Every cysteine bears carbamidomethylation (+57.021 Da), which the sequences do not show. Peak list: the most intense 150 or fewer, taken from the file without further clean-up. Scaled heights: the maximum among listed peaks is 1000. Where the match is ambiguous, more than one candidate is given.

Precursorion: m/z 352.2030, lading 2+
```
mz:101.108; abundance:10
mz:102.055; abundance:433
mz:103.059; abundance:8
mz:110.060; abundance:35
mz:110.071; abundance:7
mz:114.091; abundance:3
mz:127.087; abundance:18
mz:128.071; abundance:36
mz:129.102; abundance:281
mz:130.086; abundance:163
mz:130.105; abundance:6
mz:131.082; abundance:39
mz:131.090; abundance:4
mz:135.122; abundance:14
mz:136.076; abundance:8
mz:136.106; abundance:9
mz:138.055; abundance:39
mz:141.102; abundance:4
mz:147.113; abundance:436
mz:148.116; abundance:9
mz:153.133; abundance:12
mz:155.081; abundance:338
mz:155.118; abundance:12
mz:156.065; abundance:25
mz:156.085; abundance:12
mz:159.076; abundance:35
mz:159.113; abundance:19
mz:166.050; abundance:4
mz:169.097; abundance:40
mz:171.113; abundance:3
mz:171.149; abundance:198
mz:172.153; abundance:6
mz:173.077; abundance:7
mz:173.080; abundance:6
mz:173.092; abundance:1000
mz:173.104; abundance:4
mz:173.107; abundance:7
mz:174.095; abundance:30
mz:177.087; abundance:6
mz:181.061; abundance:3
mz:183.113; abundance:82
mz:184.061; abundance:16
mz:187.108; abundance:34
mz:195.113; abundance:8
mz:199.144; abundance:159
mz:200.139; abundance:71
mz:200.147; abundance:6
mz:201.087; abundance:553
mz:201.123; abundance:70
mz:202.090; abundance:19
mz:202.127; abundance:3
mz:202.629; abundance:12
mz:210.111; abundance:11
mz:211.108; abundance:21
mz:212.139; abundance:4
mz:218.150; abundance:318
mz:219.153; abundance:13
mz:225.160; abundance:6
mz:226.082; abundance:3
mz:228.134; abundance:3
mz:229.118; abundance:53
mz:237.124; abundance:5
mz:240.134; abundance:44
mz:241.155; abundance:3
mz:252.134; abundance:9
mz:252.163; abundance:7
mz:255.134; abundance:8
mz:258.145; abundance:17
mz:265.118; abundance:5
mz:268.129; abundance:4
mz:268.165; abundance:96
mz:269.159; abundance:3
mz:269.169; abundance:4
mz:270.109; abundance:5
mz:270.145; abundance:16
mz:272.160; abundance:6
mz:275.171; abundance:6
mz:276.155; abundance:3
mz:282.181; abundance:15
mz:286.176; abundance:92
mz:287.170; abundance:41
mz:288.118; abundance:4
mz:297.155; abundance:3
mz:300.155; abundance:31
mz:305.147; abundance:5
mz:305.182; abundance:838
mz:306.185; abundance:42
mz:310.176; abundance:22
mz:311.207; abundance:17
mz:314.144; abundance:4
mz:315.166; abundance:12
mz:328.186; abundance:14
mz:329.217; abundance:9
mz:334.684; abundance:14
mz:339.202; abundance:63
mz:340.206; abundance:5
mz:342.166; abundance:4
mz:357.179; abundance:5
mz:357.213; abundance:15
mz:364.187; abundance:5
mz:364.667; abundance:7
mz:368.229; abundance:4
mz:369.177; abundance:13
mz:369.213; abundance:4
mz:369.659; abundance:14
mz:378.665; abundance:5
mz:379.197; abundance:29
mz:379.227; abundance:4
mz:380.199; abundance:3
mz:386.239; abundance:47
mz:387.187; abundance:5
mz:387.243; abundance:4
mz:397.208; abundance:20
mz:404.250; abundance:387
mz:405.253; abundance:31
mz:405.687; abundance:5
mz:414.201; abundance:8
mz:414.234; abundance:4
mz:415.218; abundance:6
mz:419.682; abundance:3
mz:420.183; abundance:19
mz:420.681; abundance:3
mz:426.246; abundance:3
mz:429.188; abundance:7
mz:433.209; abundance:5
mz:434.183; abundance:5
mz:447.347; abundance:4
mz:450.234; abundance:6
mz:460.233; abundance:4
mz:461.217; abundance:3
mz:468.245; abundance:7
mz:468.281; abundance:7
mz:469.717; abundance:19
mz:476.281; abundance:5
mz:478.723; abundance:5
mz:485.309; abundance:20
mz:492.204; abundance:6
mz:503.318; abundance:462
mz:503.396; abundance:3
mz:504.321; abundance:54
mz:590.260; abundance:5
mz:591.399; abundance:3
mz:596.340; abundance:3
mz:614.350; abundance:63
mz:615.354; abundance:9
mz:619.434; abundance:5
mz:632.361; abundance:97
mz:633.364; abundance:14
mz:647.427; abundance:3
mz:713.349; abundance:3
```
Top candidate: AEVVSAK
Estimated confidence: firm
Mods: none; Formula: C30H54N8O11; Theoretical neutral mass: 702.3912 Da; Mass error: +0.3 ppm; Share of listed intensity explained: 84%; Bond coverage: 6 of 6; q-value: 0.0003; Protein match: Prolactin-induced protein (Sval1, Q9D2X6); Residues: 112-118; Precursor neutral mass: 702.391 Da; Residues the ladder does not order: none
Peak annotations:
| m/z | ion |
|---|---|
| 147.113 | y1 |
| 218.150 | y2 |
| 305.182 | y3 |
| 404.250 | y4 |
| 202.629 | y4(2+) |
| 503.318 | y5 |
| 252.163 | y5(2+) |
| 632.361 | y6 |
| 201.087 | b2 |
| 300.155 | b3 |
| 129.102 | y1-18 |
| 130.086 | y1-17 |
| 200.139 | y2-18 |
| 201.123 | y2-17 |
| 287.170 | y3-18 |
| 386.239 | y4-18 |
| 485.309 | y5-18 |
| 614.350 | y6-18 |
| 468.245 | b5-18 |
| 173.092 | a2 |
| 272.160 | a3 |
| 131.082 | internal SA-28 |
| 159.076 | internal SA |
| 159.113 | internal VS-28 |
| 169.097 | internal VS-18 |
| 171.149 | internal VV-28 |
| 187.108 | internal VS |
| 199.144 | internal VV |
| 211.108 | internal EV-18 |
| 229.118 | internal EV |
| 240.134 | internal VSA-18 |
| 258.145 | internal VSA |
| 268.165 | internal VVS-18 |
| 286.176 | internal VVS |
| 310.176 | internal EVV-18 |
| 328.186 | internal EVV |
| 357.213 | internal VVSA |
| 415.218 | internal EVVS |
| 101.108 | imm K |
| 102.055 | imm E |
| 103.059 | imm E M+1 |
| 130.105 | y1-18 M+1 |
| 131.090 | y1-17 M+1 |
| 148.116 | y1 M+1 |
| 172.153 | internal VV-28 M+1 |
| 174.095 | a2 M+1 |
| 200.147 | internal VV M+1 |
| 202.090 | b2 M+1 |
| 202.127 | y2-17 M+1 |
| 219.153 | y2 M+1 |
| 269.169 | internal VVS-18 M+1 |
| 306.185 | y3 M+1 |
| 387.243 | y4-18 M+1 |
| 405.253 | y4 M+1 |
| 504.321 | y5 M+1 |
| 615.354 | y6-18 M+1 |
| 633.364 | y6 M+1 |

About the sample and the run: This sample is of Mus musculus origin. Sample conditions: treatment: germ-free. Proteolysis: trypsin. Fragmentation by HCD.